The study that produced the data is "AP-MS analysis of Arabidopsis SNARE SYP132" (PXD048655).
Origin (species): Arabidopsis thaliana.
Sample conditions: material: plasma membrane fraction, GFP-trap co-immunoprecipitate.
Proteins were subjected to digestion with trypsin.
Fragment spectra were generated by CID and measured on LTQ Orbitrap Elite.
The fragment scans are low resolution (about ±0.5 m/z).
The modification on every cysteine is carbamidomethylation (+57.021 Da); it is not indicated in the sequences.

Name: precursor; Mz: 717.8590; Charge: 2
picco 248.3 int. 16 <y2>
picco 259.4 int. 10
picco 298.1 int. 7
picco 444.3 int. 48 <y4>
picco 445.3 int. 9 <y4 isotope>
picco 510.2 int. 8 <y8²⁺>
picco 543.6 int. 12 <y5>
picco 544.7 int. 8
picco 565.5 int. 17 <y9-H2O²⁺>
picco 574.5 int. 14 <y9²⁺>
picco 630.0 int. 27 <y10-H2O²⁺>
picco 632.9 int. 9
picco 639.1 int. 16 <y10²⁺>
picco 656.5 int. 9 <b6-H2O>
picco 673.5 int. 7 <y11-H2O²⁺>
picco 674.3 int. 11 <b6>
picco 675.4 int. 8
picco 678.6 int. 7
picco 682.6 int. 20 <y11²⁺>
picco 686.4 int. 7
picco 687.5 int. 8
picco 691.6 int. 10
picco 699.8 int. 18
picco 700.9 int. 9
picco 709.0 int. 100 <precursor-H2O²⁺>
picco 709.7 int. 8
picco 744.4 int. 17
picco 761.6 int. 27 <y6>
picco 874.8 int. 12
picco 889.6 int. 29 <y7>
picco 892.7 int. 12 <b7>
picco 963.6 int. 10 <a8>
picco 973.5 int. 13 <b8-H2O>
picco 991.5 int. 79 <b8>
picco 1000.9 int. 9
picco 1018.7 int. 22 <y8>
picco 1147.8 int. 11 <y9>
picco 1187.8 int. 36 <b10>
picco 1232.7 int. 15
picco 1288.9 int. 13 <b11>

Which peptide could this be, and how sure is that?
ASEEEKW(diox)VPVTK, probability 90%

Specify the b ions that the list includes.
b6, b7, b8, b10 and b11.

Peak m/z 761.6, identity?
m/z 761.6: y6, the last 6 residues (WVPVTK), charge 1+.

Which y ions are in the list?
y2, y4, y5, y6, y7, y8, y9, y10 and y11.

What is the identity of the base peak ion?
m/z 709.0 is due to precursor-H2O²⁺, that is, the whole peptide after loss of water.